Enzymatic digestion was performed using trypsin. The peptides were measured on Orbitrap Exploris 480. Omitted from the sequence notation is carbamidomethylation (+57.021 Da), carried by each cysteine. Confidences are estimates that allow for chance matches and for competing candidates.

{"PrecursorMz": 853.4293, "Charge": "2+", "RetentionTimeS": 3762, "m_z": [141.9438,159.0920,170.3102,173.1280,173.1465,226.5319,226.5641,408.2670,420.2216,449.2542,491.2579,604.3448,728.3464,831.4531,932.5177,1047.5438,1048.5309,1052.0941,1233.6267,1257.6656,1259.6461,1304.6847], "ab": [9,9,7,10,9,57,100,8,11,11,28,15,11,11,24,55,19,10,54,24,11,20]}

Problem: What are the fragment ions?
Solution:
* 420.2216 = y4
* 491.2579 = y5
* 604.3448 = y6
* 932.5177 = y9
* 1047.5438 = y10
* 1233.6267 = y11
* 173.1280 = a2
* 159.0920 = imm. W

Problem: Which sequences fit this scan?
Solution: VTNSAWDTNLIAASSR [0.99]

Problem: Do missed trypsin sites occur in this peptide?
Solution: Count: 0.

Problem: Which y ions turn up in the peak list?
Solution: y4, y5, y6, y9, y10 and y11.

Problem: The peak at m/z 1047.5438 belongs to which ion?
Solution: At m/z 1047.5438: y10, corresponding to the last 10 residues (DTNLIAASSR), charge 1+.